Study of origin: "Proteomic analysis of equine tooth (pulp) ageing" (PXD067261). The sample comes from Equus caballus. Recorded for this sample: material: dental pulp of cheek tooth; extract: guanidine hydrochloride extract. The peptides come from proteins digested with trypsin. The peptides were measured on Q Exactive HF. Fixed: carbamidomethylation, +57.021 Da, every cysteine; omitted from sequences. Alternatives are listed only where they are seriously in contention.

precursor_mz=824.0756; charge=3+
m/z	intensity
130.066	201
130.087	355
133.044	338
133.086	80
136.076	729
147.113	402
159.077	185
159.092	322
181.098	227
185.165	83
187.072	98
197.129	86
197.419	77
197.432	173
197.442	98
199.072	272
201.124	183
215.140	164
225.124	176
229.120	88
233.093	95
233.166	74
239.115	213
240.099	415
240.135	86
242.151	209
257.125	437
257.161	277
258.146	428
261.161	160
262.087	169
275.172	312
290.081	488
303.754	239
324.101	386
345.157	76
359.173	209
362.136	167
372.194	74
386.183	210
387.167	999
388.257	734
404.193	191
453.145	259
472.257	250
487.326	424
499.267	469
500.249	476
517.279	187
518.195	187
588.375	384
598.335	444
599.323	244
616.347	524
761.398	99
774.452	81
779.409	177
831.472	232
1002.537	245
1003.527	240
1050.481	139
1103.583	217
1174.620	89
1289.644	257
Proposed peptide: QQFLVYCEIDATGNGWTVLQK
Posterior probability: 0.99
Modifications: only the fixed ones
Chemical formula: C111H168N28O34S
Precursor error: +2.1 ppm
Bonds covered: 16 of 20
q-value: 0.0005
Protein match: Fibrinogen gamma chain (FGG, F6W2Y1)
Location: 209-229
Observed mass: 2469.205 Da
Order not shown by the fragments: C7-I9, G13-N14
Assignments:
| m/z | ion |
|---|---|
| 147.113 | y1 |
| 275.172 | y2 |
| 388.257 | y3 |
| 487.326 | y4 |
| 588.375 | y5 |
| 774.452 | y6 |
| 831.472 | y7 |
| 1002.537 | y9 |
| 1103.583 | y10 |
| 1174.620 | y11 |
| 1289.644 | y12 |
| 257.125 | b2 |
| 404.193 | b3 |
| 517.279 | b4 |
| 616.347 | b5 |
| 779.409 | b6 |
| 130.087 | y1-NH3 |
| 257.161 | y2-H2O |
| 258.146 | y2-NH3 |
| 239.115 | b2-H2O |
| 240.099 | b2-NH3 |
| 386.183 | b3-H2O |
| 387.167 | b3-NH3 |
| 499.267 | b4-H2O |
| 500.249 | b4-NH3 |
| 598.335 | b5-H2O |
| 599.323 | b5-NH3 |
| 761.398 | b6-H2O |
| 1050.481 | b8-H2O |
| 159.077 | int. TG |
| 187.072 | int. DA |
| 201.124 | int. TV |
| 229.120 | int. ID |
| 233.166 | int. FL-CO |
| 242.151 | int. LQ |
| 261.161 | int. FL |
| 262.087 | int. CE-CO |
| 290.081 | int. CE |
| 324.101 | int. YC |
| 345.157 | int. GWT |
| 453.145 | int. YCE |
| 518.195 | int. CEID |
| 133.044 | immonium C(cam) |
| 136.076 | immonium Y |
| 159.092 | immonium W |